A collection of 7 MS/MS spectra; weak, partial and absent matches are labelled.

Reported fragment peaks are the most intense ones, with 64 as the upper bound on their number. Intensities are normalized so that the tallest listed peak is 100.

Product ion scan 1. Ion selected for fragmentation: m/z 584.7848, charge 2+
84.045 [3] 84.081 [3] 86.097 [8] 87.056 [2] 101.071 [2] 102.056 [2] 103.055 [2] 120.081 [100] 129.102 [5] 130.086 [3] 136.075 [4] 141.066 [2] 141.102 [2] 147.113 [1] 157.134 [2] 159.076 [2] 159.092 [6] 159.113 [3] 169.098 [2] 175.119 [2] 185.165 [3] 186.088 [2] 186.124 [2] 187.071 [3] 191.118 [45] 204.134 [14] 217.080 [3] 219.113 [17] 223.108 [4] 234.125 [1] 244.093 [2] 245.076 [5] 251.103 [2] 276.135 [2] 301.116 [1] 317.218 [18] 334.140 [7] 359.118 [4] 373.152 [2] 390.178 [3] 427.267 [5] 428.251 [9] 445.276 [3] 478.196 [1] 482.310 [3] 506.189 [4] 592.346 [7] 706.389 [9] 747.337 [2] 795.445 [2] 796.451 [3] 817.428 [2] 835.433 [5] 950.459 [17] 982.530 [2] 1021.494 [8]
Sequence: no reliable match

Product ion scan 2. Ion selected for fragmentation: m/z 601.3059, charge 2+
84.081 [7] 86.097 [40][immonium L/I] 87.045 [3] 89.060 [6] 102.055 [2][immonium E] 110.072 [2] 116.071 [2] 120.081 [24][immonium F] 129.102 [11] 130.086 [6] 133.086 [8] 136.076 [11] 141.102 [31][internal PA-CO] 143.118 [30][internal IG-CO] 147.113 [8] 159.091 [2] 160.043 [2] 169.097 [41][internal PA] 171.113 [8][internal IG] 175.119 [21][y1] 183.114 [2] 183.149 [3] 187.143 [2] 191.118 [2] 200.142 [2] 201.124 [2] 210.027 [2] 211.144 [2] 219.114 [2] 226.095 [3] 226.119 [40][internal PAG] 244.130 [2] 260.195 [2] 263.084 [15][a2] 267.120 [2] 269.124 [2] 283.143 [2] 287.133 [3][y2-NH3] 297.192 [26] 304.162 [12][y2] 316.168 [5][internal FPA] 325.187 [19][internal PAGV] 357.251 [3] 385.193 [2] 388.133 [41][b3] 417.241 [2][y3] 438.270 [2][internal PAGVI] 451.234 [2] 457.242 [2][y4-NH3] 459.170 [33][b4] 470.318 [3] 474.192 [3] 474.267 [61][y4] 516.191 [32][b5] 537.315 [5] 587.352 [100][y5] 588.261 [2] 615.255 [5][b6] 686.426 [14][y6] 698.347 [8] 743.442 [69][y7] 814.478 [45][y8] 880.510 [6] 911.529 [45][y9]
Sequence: C[Pyro-carbamidomethyl]FPAGVIGIER [0.75]; something unlisted [0.25]

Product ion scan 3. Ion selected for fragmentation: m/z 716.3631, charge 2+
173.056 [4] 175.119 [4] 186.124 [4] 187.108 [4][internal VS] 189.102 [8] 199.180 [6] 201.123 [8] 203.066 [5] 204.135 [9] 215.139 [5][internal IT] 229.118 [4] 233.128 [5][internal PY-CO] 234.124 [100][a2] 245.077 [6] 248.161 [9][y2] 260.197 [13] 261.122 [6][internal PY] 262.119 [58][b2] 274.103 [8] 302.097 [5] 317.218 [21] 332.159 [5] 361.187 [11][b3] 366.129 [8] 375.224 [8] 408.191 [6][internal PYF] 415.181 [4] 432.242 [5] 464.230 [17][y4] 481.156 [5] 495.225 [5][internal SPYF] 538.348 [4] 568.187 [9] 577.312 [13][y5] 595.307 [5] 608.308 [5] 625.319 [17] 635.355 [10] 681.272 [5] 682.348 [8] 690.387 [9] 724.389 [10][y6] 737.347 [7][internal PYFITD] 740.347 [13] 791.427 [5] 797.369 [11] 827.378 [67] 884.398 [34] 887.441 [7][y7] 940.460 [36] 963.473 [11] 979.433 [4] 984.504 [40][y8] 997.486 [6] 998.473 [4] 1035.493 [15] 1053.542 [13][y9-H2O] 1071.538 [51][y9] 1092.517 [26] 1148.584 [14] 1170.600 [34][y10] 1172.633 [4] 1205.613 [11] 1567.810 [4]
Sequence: [Carbamidomethyl]-GFVSPYFITDTK [0.65]; something unlisted [0.35]

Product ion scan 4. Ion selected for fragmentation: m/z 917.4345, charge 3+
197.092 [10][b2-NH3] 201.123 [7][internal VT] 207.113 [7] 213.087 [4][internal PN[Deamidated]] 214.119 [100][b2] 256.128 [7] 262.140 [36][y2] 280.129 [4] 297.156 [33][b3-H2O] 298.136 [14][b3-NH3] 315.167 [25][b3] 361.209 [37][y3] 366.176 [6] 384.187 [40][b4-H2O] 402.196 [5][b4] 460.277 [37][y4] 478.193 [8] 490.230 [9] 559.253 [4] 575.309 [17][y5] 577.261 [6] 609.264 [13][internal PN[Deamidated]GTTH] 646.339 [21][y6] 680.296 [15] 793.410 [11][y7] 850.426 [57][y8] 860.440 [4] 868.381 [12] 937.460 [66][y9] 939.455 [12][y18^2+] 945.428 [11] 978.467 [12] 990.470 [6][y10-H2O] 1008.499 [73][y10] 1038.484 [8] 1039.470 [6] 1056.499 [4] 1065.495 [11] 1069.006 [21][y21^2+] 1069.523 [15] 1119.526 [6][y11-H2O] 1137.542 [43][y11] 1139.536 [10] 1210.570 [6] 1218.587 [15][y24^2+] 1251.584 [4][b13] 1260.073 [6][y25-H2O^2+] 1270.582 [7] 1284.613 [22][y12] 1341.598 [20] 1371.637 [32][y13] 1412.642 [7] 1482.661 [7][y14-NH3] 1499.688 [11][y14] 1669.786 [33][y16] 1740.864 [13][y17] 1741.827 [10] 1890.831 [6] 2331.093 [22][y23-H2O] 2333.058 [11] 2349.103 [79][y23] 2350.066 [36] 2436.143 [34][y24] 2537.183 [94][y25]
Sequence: NVTSPN[Deamidated]GTTHAGLQSFEASGFADVVDK [0.99]
Chemical formula: C118H180N32O44
Intensity explained: 80%
Order taken from the database: N1-V2, P5-N6, G7-T9, G12-L13, D26-K27

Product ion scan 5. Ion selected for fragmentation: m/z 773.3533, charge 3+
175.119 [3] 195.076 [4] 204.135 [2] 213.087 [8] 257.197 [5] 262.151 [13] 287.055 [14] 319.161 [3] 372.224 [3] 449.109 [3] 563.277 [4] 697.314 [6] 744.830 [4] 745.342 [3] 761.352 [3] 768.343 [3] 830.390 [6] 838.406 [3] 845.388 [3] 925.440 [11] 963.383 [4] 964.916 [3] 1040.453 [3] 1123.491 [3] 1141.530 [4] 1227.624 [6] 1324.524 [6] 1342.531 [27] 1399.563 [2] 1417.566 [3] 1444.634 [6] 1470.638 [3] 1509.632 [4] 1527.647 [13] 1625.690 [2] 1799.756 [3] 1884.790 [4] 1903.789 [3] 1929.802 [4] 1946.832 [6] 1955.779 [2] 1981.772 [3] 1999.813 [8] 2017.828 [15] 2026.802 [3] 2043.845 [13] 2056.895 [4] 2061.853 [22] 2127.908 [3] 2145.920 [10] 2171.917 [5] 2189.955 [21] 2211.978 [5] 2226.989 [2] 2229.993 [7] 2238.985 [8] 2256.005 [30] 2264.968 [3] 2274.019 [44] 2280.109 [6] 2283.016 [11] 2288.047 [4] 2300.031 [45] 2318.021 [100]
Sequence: none found

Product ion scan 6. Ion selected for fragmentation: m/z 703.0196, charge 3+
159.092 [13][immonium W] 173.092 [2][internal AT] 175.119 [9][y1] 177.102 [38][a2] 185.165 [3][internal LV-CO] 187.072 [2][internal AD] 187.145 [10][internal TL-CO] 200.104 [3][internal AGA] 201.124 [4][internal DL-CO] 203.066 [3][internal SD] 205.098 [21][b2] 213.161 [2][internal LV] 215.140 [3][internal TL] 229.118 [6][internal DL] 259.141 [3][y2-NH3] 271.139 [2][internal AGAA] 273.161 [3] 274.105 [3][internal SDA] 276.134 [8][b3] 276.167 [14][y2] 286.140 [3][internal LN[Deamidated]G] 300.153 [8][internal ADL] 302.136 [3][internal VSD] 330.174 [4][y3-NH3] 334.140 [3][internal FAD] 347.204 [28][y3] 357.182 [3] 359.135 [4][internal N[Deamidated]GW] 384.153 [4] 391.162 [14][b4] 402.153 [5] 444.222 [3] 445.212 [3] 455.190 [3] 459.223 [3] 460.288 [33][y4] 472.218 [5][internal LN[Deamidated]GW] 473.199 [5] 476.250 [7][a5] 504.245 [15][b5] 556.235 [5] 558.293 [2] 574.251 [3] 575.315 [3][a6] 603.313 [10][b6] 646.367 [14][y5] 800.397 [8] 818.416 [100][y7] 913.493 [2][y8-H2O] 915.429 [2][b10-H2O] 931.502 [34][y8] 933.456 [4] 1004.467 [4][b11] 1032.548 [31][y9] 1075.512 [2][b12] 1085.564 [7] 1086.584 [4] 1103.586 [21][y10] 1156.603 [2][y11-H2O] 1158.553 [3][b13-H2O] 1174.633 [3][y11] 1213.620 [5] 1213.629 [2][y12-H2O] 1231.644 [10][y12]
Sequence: GFADLVSDAGAATLN[Deamidated]GWLATR [0.98]
Chemical formula: C93H143N25O31
Intensity explained: 88%
Taxon: Verticillium dahliae
Order taken from the database: G1-F2, S7-A9, N15-G16

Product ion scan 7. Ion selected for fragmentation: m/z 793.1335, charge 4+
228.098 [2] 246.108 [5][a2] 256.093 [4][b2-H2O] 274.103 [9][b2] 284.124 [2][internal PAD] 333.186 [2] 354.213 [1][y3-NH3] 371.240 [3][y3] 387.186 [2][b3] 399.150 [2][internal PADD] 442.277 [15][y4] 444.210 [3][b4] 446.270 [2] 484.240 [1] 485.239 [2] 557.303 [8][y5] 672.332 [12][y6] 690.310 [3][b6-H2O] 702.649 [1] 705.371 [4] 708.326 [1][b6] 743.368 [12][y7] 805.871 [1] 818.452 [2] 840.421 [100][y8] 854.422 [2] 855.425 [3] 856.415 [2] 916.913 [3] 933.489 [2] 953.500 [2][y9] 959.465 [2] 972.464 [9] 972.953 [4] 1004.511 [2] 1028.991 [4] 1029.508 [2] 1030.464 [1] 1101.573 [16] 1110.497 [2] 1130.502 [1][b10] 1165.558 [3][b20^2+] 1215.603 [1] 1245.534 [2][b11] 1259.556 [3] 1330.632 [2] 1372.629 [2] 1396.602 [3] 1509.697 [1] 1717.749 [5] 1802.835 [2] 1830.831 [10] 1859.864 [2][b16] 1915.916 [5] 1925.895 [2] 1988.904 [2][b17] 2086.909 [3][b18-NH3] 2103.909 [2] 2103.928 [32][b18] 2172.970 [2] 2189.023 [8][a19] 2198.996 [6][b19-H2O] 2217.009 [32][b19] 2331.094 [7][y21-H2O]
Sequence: [Carbamidomethyl]-SELGYTLHGDDKVHSYEDIIPADDAPVR [0.75]; something unlisted [0.25]

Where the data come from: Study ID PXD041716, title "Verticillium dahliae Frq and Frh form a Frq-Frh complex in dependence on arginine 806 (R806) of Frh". Sample source (organism): Verticillium dahliae JR2. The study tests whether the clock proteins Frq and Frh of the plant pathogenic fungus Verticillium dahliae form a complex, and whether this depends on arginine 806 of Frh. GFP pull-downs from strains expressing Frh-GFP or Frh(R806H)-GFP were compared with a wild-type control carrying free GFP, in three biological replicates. The protein sample was treated with trypsin for digestion. For these measurements the instrument was Q Exactive HF. Where isotope peaks gave a fragment's charge, it was converted to its singly charged m/z.